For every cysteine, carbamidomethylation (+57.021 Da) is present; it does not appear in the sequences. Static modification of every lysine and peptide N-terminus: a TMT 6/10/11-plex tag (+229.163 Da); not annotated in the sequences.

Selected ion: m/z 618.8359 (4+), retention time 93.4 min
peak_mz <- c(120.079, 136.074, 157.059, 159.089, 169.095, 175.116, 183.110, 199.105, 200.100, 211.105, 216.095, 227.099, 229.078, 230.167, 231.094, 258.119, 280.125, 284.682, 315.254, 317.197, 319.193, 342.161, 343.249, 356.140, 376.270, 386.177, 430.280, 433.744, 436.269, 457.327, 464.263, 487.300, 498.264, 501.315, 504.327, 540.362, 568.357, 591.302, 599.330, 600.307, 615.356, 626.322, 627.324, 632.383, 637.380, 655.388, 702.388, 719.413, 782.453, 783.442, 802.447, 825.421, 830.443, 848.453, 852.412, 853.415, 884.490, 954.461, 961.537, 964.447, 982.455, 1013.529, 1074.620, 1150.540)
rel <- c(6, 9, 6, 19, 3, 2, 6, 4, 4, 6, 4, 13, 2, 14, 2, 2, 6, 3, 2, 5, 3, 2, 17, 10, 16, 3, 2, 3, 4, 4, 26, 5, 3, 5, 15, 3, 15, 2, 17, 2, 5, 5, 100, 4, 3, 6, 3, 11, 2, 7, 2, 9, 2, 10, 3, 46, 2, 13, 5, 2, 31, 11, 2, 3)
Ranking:
1. LPQSQTEWAQLLESQQK, probability 99%
Modifications: only the fixed ones | Calculated monoisotopic mass: 2471.3426 Da | Error: -11.3 ppm | Matched intensity: 32% | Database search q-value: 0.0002 | Taxon: Mus musculus | Stretches of unproven order: P2-Q3, W8-Q10
Fragment annotation:
159.089,immonium W
230.167,intact tag
315.254,a(1)
343.249,b(1)
376.270,y(1)
386.177,int WAQ
487.300,y(2)-NH3
504.327,y(2)
540.362,a(3)
568.357,b(3)
615.356,y(3)-NH3
632.383,y(3)
637.380,b(4)-H2O
655.388,b(4)
702.388,y(4)-NH3
719.413,y(4)
783.442,b(5)
830.443,y(5)-H2O
848.453,y(5)
884.490,b(6)
961.537,y(6)
1013.529,b(7)
1074.620,y(7)

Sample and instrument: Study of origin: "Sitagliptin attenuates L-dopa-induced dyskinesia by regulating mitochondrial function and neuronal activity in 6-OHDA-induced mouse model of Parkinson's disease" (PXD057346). The sample derives from Mus musculus. Recorded for this sample: run type: fraction series; material: striatum; mixed conditions: vehicle + L-dopa and sitagliptin + L-dopa; fraction: fraction 09. Protease used: trypsin. MS2 spectra: HCD, acquired on Orbitrap Exploris 240.